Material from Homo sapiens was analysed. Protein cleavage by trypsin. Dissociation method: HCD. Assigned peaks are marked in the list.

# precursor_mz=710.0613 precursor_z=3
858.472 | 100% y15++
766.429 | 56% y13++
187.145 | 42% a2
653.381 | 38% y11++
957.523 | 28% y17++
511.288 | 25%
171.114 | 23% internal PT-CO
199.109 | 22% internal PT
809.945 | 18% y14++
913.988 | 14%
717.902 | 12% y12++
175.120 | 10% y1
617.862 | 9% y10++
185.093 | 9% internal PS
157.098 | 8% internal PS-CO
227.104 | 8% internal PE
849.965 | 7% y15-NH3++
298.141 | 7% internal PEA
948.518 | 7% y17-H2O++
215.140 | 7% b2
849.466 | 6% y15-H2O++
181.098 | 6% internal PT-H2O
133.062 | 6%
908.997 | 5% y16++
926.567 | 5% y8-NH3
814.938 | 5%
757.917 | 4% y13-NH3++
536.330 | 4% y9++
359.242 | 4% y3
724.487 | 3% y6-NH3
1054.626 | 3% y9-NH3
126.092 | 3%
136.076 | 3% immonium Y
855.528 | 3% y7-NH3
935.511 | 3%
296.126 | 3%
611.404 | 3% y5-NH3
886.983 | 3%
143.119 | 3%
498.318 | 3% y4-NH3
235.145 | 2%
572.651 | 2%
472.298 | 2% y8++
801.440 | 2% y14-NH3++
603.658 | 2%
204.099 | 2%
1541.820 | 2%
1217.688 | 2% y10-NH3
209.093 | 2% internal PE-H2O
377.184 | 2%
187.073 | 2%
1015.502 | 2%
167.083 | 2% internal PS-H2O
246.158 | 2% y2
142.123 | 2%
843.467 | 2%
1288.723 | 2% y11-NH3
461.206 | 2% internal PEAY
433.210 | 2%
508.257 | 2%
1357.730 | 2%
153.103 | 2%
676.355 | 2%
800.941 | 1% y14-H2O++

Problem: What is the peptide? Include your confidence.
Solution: TLPTPSPEAYQAMLLRIAR, near certain

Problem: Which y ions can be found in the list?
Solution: y1, y2, y3, y8, y9, y10, y11, y12, y13, y14, y15, y16 and y17.

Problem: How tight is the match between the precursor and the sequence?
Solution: Error in ppm: +5.2 (calculated m/z 710.0576).

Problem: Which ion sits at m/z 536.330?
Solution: The peak at m/z 536.330 is assigned to y9++, which represents the last 9 residues (QAMLLRIAR), charge 2+.

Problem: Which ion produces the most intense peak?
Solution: m/z 858.472: y15++, the last 15 residues (PSPEAYQAMLLRIAR), charge 2+.